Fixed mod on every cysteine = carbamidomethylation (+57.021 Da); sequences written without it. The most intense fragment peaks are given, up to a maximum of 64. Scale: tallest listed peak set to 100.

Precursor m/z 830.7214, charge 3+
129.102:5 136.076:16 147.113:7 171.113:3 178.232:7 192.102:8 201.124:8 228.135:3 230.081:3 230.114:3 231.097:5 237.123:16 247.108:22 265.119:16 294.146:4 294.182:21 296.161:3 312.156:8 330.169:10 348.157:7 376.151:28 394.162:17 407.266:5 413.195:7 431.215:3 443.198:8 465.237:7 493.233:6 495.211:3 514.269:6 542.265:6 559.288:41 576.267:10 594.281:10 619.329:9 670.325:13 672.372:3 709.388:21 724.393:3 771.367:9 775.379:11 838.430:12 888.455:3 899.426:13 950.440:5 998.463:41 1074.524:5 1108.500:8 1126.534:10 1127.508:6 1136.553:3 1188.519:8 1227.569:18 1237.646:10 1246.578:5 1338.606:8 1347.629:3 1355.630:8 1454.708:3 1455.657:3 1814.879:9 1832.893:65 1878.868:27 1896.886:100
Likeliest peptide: YTEVTPPTM[Oxidation]VQTQCEGGSTLFK
Certainty: near certain
Alternatives: -
Elemental formula: C107H168N26O38S2
Calculated mass: 2489.1454 Da
Precursor error: -1.2 ppm
Bond coverage: 14 of 21
Protein match: Asparagine--tRNA ligase, cytoplasmic (LOC113503013, A0A7E5WIQ6)
Species: Trichoplusia ni
Precursor neutral mass: 2489.142 Da
Fragment ions:
- y1-H2O, 129.10
- imm Y, 136.08
- y1, 147.11
- int VT, 201.12
- int VQ, 228.14
- int QT, 230.11
- int TE, 231.10
- a2, 237.12
- b2-H2O, 247.11
- b2, 265.12
- y2, 294.18
- int TPP, 296.16
- int TEV-H2O, 312.16
- int TEV, 330.17
- int TM[Oxidation]V, 348.16
- b3-H2O, 376.15
- b3, 394.16
- y3, 407.27
- int TEVT, 431.22
- int PPTM[Oxidation], 443.20
- a4, 465.24
- b4, 493.23
- int PPTM[Oxidation]V, 542.27
- b5-H2O, 576.27
- b5, 594.28
- int PPTM[Oxidation]VQ, 670.33
- y7, 709.39
- y8, 838.43
- y9, 998.46
- y10-H2O, 1108.50
- y10, 1126.53
- y11, 1227.57
- b11-NH3, 1246.58
- y12-NH3, 1338.61
- b12-NH3, 1347.63
- y12, 1355.63
- y13, 1454.71
- y17-CH4SO, 1832.89
- y17-H2O, 1878.87
- y17, 1896.89

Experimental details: Species in the dataset: Spodoptera frugiperda and Trichoplusia ni. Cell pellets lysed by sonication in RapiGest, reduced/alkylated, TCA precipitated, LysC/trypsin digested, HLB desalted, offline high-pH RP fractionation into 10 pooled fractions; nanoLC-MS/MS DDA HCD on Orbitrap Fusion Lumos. Sample details: strain: High Five; material: cells; extract: tryptic peptides, high pH reversed-phase prefractionated; method: MaxQuant Andromeda peak list, HCD FTMS. Enzyme: trypsin. Charge deconvolution was applied to those fragments whose charge was readable.